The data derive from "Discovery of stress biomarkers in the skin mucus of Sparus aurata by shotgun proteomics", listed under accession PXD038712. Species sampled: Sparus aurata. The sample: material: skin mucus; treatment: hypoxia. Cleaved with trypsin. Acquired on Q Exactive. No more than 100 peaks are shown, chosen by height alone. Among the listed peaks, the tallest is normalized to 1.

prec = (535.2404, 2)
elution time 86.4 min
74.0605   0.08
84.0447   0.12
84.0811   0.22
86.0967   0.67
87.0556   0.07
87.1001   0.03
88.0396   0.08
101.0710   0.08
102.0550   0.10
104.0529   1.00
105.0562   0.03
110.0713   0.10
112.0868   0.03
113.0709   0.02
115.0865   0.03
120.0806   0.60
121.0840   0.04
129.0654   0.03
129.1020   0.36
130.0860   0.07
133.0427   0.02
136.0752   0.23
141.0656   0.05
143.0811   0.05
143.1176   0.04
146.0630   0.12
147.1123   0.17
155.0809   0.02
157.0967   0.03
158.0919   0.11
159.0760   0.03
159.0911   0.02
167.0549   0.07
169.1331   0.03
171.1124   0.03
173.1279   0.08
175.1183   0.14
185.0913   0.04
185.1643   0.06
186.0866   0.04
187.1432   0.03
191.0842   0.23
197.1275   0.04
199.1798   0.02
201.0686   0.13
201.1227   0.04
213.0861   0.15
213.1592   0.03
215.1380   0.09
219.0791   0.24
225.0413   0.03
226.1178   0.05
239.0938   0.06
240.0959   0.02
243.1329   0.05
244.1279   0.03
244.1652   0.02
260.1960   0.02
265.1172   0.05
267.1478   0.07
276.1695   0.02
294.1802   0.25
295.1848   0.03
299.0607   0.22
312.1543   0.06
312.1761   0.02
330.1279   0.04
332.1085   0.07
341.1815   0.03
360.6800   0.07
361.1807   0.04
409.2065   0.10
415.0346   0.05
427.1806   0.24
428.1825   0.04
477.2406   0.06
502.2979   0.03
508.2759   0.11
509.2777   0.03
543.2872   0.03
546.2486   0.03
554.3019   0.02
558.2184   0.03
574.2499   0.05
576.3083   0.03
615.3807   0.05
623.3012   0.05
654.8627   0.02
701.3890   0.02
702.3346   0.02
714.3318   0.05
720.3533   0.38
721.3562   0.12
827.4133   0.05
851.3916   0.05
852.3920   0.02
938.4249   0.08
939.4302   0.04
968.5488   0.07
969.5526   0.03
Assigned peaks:
147.1123	y1
294.1802	y2
409.2065	y3
508.2759	y4
623.3012	y5
312.1543	y5(2+)
720.3533	y6
360.6800	y6(2+)
851.3916	y7
938.4249	y8
219.0791	b2
129.1020	y1-H2O
130.0860	y1-NH3
276.1695	y2-H2O
201.0686	b2-H2O
332.1085	b3-H2O
191.0842	a2
185.0913	int PD-CO
213.0861	int PD
330.1279	int DVD
427.1806	int PDVD
574.2499	int PDVDF
84.0811	imm K-NH3
88.0396	imm D
104.0529	imm M
120.0806	imm F
105.0562	imm M+i
121.0840	imm F+i
295.1848	y2+i
361.1807	y6(2+)+i
428.1825	int PDVD+i
509.2777	y4+i
721.3562	y6+i
852.3920	y7+i
939.4302	y8+i
What it could be:
1) MSMPDVDFK, very high, 99%
PTMs: none
Elemental formula: C46H72N10O15S2
Calculated mass: 1068.4620 Da
Precursor error: +4.0 ppm
Bond coverage: 8 of 8
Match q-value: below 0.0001
Species: Sparus aurata
Residues whose order the peaks leave open: none